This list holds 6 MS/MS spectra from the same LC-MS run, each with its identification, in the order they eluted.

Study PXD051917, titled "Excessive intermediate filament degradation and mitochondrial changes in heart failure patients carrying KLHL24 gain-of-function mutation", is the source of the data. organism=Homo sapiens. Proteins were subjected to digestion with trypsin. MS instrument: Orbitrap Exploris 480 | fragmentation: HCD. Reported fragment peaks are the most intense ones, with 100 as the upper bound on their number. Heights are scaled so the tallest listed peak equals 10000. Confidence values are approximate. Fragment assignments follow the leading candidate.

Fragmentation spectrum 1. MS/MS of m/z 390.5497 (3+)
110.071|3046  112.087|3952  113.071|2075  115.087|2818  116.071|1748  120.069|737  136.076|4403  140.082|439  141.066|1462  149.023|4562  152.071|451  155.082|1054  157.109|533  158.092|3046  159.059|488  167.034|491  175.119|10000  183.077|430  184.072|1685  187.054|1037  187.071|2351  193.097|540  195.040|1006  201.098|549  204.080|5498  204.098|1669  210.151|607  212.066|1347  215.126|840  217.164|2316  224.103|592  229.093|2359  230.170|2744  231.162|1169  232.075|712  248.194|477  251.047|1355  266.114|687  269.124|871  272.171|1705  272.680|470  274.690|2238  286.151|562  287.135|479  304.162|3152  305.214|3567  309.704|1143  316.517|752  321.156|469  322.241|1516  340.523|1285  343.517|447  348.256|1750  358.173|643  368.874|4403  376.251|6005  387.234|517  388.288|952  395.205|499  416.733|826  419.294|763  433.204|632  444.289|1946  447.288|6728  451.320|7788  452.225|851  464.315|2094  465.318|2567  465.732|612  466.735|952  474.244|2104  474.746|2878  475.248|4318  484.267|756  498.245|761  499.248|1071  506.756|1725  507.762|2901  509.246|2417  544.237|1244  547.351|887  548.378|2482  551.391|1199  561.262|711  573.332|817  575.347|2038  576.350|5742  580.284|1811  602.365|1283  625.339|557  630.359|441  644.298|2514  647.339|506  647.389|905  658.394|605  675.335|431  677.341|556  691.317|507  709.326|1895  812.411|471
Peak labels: [(175.12, "y1"), (395.21, "y3"), (452.23, "y4"), (509.25, "y5"), (580.28, "y6"), (709.33, "y7"), (231.16, "b1++"), (416.73, "b6++"), (157.11, "y1-H2O"), (158.09, "y1-NH3"), (321.16, "y2-NH3"), (691.32, "y7-H2O"), (573.33, "b2-NH3"), (112.09, "R-NH3 immonium"), (136.08, "Y immonium"), (305.21, "tag ion")]
Leading candidate: [+304.2071]-REAGGGYR
Probability correct: 0.99
Calculated monoisotopic mass: 1168.6274 Da

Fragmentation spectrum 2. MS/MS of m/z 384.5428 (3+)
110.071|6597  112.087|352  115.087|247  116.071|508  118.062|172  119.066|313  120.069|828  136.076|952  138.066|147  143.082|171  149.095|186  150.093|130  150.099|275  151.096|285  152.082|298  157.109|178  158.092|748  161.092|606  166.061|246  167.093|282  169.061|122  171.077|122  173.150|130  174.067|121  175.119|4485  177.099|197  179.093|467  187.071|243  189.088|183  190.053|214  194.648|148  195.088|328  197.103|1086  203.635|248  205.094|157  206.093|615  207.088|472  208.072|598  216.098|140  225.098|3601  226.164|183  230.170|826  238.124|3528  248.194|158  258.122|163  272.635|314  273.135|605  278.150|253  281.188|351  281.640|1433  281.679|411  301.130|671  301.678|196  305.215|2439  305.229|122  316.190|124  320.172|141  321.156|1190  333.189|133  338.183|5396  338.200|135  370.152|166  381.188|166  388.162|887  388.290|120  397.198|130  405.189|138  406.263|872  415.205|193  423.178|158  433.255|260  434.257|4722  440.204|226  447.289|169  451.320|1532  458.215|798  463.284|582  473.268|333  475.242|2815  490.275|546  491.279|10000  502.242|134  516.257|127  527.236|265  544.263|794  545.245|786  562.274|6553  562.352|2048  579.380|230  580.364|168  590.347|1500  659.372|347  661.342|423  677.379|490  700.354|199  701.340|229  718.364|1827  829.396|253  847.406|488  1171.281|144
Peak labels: [(175.12, "y1"), (338.18, "y2"), (475.24, "y3"), (238.12, "y3++"), (562.27, "y4"), (281.64, "y4++"), (661.34, "y5"), (718.36, "y6"), (434.26, "b1"), (491.28, "b2"), (590.35, "b3"), (677.38, "b4"), (157.11, "y1-H2O"), (158.09, "y1-NH3"), (320.17, "y2-H2O"), (321.16, "y2-NH3"), (458.22, "y3-NH3"), (544.26, "y4-H2O"), (545.25, "y4-NH3"), (272.64, "y4-H2O++"), (700.35, "y6-H2O"), (701.34, "y6-NH3"), (473.27, "b2-H2O"), (659.37, "b4-H2O"), (406.26, "a1"), (463.28, "a2"), (562.35, "a3"), (197.10, "SH-CO internal"), (207.09, "SH-H2O internal"), (225.10, "SH internal"), (273.14, "HY-CO internal"), (301.13, "HY internal"), (370.15, "SHY-H2O internal"), (381.19, "GVSH internal"), (388.16, "SHY internal"), (110.07, "H immonium"), (112.09, "R-NH3 immonium"), (136.08, "Y immonium"), (305.22, "tag ion")]
Leading candidate: [+304.2071]-EGVSHYR
Probability correct: 0.99
Calculated monoisotopic mass: 1150.6056 Da

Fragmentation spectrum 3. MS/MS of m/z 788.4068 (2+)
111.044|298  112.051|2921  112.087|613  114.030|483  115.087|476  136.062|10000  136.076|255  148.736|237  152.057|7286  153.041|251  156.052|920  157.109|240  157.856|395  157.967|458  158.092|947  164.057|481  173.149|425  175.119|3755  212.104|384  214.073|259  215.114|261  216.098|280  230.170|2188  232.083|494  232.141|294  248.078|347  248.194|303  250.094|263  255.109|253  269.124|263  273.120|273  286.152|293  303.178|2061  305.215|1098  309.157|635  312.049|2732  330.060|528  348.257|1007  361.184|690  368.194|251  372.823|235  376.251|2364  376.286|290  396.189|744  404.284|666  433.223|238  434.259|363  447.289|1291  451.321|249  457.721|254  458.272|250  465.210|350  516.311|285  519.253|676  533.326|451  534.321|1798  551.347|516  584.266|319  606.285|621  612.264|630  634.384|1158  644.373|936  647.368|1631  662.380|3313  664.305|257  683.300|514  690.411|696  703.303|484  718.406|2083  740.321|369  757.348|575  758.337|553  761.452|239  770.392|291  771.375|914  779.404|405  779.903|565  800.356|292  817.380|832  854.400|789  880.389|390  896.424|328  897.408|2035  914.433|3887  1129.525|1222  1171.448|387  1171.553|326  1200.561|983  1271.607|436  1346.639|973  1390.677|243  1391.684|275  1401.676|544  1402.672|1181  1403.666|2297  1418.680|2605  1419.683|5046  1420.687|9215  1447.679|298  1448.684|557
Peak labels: [(175.12, "y1"), (232.14, "y2"), (303.18, "y3"), (519.25, "y5"), (606.29, "y6"), (817.38, "y8"), (914.43, "y9"), (457.72, "y9++"), (1129.53, "y11"), (1200.56, "y12"), (376.25, "b1"), (447.29, "b2"), (534.32, "b3"), (662.38, "b4"), (157.11, "y1-H2O"), (158.09, "y1-NH3"), (215.11, "y2-NH3"), (286.15, "y3-NH3"), (703.30, "y7-NH3"), (800.36, "y8-NH3"), (896.42, "y9-H2O"), (897.41, "y9-NH3"), (516.31, "b3-H2O"), (644.37, "b4-H2O"), (348.26, "a1"), (634.38, "a4"), (779.40, "p-H2O++"), (309.16, "PPN internal"), (396.19, "PPNS internal"), (612.26, "PPNSSE internal"), (112.09, "R-NH3 immonium"), (305.22, "tag ion"), (779.90, "p-H2O++ isotope")]
Leading candidate: [+304.2071]-AASQPPNSSEAGR
Probability correct: 0.99
Calculated monoisotopic mass: 1574.7973 Da

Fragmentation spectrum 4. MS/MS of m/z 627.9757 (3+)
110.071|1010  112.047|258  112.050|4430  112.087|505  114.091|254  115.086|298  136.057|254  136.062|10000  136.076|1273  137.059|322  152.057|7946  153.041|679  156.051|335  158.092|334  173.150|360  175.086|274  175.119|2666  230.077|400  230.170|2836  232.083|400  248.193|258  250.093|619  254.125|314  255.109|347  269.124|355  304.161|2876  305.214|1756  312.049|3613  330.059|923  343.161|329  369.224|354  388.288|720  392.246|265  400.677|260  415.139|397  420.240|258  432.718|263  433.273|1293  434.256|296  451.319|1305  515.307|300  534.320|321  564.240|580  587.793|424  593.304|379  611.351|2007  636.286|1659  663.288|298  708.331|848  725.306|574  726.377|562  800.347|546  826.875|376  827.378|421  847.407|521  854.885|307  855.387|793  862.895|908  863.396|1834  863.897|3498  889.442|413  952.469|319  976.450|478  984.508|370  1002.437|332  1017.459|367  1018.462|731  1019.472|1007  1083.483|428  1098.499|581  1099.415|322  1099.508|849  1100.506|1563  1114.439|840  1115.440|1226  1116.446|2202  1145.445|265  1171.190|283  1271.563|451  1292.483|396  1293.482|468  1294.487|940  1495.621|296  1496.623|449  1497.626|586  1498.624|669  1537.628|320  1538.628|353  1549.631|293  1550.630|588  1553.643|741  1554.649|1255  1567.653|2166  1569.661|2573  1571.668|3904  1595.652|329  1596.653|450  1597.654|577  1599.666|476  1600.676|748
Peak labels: [(451.32, "y1"), (611.35, "y2"), (726.38, "y3"), (889.44, "y4"), (587.79, "y6++"), (433.27, "b1"), (593.30, "b2"), (708.33, "b3"), (432.72, "b4++"), (1271.56, "b7"), (636.29, "b7++"), (847.41, "b4-NH3"), (976.45, "b5-NH3"), (112.09, "R-NH3 immonium"), (136.08, "Y immonium"), (305.21, "tag ion")]
Leading candidate: [+304.2071]-QC[+57.0215]DREYDC[+57.0215]K[+304.2071]
Probability correct: 0.90
Calculated monoisotopic mass: 1880.9006 Da

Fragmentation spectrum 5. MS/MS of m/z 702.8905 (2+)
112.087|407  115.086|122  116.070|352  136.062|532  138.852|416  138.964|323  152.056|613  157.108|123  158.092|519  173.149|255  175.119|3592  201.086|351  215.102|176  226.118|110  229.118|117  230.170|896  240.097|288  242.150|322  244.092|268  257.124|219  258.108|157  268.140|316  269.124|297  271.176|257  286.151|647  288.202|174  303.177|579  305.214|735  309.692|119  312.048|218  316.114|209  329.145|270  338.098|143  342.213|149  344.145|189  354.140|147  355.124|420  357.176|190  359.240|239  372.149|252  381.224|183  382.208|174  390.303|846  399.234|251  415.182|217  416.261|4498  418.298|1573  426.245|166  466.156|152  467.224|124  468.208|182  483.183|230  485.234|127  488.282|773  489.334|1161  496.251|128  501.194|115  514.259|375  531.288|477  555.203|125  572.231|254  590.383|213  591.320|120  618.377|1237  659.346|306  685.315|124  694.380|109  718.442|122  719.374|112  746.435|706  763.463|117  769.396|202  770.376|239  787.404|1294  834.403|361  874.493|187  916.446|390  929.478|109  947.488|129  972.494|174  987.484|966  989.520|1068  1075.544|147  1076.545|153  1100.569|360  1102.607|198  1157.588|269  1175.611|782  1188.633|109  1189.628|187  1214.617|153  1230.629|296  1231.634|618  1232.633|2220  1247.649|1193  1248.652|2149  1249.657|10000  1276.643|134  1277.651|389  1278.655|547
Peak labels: [(175.12, "y1"), (303.18, "y2"), (416.26, "y3"), (531.29, "y4"), (659.35, "y5"), (787.40, "y6"), (916.45, "y7"), (987.48, "y8"), (418.30, "b1"), (489.33, "b2"), (618.38, "b3"), (746.44, "b4"), (874.49, "b5"), (989.52, "b6"), (1102.61, "b7"), (157.11, "y1-H2O"), (158.09, "y1-NH3"), (286.15, "y2-NH3"), (399.23, "y3-NH3"), (514.26, "y4-NH3"), (769.40, "y6-H2O"), (770.38, "y6-NH3"), (972.49, "b6-NH3"), (390.30, "a1"), (590.38, "a3"), (718.44, "a4"), (694.38, "p-NH3++"), (329.15, "AEQ internal"), (357.18, "QDL internal"), (372.15, "QQD internal"), (485.23, "QQDL internal"), (501.19, "EQQD internal"), (112.09, "R-NH3 immonium"), (305.21, "tag ion")]
Leading candidate: [+304.2071]-LAEQQDLQR
Probability correct: 0.99
Calculated monoisotopic mass: 1403.7693 Da

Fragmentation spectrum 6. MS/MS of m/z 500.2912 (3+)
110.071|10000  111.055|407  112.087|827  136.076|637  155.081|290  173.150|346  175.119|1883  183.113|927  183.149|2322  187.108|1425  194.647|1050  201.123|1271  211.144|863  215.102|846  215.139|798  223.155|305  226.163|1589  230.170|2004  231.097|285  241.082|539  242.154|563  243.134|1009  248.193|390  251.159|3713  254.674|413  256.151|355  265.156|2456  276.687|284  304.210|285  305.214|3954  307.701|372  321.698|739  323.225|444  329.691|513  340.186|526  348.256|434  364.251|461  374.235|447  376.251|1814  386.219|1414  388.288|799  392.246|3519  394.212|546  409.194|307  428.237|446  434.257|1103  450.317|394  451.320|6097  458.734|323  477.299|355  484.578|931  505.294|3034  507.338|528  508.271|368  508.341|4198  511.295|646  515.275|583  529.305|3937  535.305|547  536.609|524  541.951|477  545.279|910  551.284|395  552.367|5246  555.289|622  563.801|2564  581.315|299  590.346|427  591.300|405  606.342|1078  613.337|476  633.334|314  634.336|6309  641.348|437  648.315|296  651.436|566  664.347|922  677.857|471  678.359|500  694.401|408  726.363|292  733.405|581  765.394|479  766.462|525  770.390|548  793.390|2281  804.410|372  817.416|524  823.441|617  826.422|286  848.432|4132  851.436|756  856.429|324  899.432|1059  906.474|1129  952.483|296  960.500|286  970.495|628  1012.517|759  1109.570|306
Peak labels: [(451.32, "y1"), (226.16, "y1++"), (552.37, "y2"), (276.69, "y2++"), (651.44, "y3"), (766.46, "y4"), (376.25, "b1"), (505.29, "b2"), (634.34, "b3"), (733.41, "b4"), (848.43, "b5"), (348.26, "a1"), (477.30, "a2"), (606.34, "a3"), (305.21, "tag ion")]
Leading candidate: [+304.2071]-AEEVDVTK[+304.2071]
Probability correct: 0.99
Calculated monoisotopic mass: 1497.8536 Da